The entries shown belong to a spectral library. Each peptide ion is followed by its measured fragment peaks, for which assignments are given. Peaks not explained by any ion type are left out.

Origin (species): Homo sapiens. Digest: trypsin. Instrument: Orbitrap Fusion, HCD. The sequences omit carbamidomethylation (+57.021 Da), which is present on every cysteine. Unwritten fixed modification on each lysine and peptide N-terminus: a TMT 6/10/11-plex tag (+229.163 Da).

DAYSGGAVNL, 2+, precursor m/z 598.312
214.12 : 6 <internal VN>
228.13 : 4 <y2-18>
229.12 : 16 <y2-17>
230.17 : 20 <tag ion>
246.14 : 14 <y2>
345.20 : 4 <b1>
416.23 : 6 <b2>
579.30 : 11 <b3>
666.33 : 7 <b4>
723.35 : 7 <b5>
780.37 : 57 <b6>
823.42 : 23 <a7>
851.41 : 100 <b7>
922.49 : 6 <a8>
950.48 : 20 <b8>
Estimated probability: 0.99

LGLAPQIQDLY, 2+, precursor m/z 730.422
101.07 : 4 <imm(Q)>
136.08 : 12 <imm(Y)>
182.08 : 4 <y1>
226.12 : 25 <internal PQ>
230.17 : 11 <tag ion>
242.15 : 5 <internal QI>
244.09 : 13 <internal QD>
295.16 : 3 <y2>
339.20 : 5 <internal PQI>
343.25 : 6 <b1>
357.18 : 14 <internal IQD>
400.27 : 5 <b2>
467.26 : 4 <internal PQIQ>
485.36 : 5 <a3>
513.36 : 26 <b3>
556.40 : 5 <a4>
582.29 : 14 <internal PQIQD>
584.40 : 100 <b4>
781.51 : 7 <a6>
809.51 : 69 <b6>
894.60 : 6 <a7>
922.59 : 20 <b7>
1050.65 : 5 <b8>
1165.68 : 17 <b9>
Estimated probability: 0.99

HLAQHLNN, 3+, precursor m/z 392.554
101.07 : 6 <imm(Q)>
110.07 : 100 <imm(H)>
133.06 : 18 <y1>
184.12 : 12 <b1^2>
223.15 : 4 <internal HL-28>
230.08 : 8 <y2-17>
230.17 : 31 <tag ion>
240.66 : 5 <b2^2>
251.15 : 8 <internal HL>
276.18 : 4 <b3^2>
337.16 : 10 <internal AQH>
339.23 : 16 <a1>
340.21 : 12 <b4^2>
367.23 : 75 <b1>
408.74 : 15 <b5^2>
450.25 : 4 <internal LAQH>
480.22 : 5 <y4-17>
480.31 : 21 <b2>
551.35 : 46 <b3>
651.42 : 12 <a4>
679.41 : 92 <b4>
Estimated probability: 0.98